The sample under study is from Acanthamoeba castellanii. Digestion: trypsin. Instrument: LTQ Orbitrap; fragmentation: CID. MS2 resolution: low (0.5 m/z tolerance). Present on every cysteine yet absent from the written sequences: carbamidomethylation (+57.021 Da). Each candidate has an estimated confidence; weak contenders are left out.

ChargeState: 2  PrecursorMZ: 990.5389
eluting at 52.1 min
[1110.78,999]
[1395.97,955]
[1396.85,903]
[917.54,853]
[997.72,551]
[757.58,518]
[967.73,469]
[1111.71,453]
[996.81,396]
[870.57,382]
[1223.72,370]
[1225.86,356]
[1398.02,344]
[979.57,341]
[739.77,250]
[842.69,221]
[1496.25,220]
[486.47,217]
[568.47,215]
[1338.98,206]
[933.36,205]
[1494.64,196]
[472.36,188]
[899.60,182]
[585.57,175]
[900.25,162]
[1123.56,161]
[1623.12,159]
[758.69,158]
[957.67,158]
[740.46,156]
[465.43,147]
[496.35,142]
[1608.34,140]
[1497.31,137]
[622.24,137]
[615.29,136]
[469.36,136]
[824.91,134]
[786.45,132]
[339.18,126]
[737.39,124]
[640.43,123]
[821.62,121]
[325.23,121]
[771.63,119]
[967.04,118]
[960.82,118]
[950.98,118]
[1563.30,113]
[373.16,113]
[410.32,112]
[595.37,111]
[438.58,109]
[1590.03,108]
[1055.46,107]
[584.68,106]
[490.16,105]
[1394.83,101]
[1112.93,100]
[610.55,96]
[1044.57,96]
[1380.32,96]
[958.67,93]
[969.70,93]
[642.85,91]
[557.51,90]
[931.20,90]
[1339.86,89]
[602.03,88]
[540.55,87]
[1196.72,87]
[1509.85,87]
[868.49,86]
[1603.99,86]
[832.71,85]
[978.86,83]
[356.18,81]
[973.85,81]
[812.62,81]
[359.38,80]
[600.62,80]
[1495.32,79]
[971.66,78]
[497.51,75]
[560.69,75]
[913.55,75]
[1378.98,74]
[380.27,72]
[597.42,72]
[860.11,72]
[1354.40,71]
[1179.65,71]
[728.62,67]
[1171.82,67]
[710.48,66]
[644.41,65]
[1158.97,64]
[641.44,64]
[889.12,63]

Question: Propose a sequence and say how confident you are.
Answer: FPQLVGDINPNNAQILAR
Estimated confidence: 99%
Other candidates: none

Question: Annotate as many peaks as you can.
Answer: 359.38 [y3], 373.16 [b3], 469.36 [b4-17], 472.36 [y4], 486.47 [b4], 557.51 [a5], 568.47 [b5-17], 585.57 [b5], 600.62 [y5], 740.46 [b7-17], 757.58 [b7], 758.69 [b7+i], 842.69 [a8], 870.57 [b8], 899.60 [y8], 967.73 [b9-17], 996.81 [y9], 1110.78 [y10], 1111.71 [y10+i], 1223.72 [y11], 1338.98 [y12], 1339.86 [y12+i], 1378.98 [y13-17], 1395.97 [y13], 1396.85 [y13+i], 1590.03 [y15-18], 1603.99 [b15-18]